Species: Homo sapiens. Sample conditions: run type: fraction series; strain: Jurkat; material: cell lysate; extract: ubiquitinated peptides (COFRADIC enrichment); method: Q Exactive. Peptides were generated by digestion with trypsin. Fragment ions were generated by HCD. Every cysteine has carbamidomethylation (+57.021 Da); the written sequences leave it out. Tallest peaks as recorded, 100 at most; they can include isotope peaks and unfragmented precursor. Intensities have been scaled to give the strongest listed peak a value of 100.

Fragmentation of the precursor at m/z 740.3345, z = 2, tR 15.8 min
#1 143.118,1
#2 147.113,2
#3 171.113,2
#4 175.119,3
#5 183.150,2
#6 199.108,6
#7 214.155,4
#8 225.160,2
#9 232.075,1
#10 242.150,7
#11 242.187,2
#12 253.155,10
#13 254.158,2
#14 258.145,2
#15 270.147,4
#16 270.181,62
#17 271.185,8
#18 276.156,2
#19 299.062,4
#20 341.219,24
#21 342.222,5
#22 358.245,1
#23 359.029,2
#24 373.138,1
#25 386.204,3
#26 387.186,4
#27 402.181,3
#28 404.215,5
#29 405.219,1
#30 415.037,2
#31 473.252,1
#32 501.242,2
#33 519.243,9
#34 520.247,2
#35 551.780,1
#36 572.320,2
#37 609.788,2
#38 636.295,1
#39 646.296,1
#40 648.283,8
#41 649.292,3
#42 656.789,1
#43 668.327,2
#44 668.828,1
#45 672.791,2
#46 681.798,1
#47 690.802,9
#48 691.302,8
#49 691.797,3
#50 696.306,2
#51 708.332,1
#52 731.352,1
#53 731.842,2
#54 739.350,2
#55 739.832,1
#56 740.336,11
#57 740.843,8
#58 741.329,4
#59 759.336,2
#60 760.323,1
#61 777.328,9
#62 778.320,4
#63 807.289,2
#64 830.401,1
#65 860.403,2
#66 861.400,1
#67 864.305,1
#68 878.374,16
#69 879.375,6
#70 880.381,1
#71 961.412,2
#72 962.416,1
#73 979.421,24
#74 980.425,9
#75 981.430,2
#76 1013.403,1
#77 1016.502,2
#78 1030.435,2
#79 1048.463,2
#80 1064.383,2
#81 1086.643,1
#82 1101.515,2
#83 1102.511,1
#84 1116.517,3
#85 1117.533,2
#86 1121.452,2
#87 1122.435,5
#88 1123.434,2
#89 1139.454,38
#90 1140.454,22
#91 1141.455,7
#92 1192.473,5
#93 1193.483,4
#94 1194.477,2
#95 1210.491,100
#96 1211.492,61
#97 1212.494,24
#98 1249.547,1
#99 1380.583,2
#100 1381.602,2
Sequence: VK(+42.01)ACTTEEDQEK [60%] / (+42.01)-VKACTTEEDQEK [35%]
The fragments leave the site open.
From protein: GMP synthase [glutamine-hydrolyzing] (GMPS, P49915) | Location: 486-497 | Precursor neutral mass: 1478.654 Da
Peak identities under the best match:
y10 1210.491
b2 270.181
y10 M+1 1211.492
y9 1139.454
b3 341.219
y8 979.421
y10 M+2 1212.494
y9 M+1 1140.454
y7 878.374
precursor++ 740.336
b2-NH3 253.155
y11++ 690.802
y8 M+1 980.425
y4 519.243
y6 777.328
y5 648.283
precursor++ M+1 740.843
y11++ M+1 691.302
b2 M+1 271.185
int(K(+42.01)A) 242.150
y9 M+2 1141.455
y7 M+1 879.375
y9-NH3 1122.435
y3 404.215
y10-H2O 1192.473
b3 M+1 342.222
int(K(+42.01)A-CO) 214.155
y10-H2O M+1 1193.483
y3-NH3 387.186
y3-H2O 386.204
int(K(+42.01)AC) 402.181
y5 M+1 649.292
y8 M+2 981.430
y2 276.156
y2-H2O 258.145
y9-H2O 1121.452
y4 M+1 520.247
y1 147.113
y9-NH3 M+1 1123.434
a2 242.187
b2-NH3 M+1 254.158
y10-H2O M+2 1194.477
y7 M+2 880.381
imm(K(ac)) 143.118
int(AC) 232.075
y11-H2O++ 681.798
int(EDQ) 373.138
y3 M+1 405.219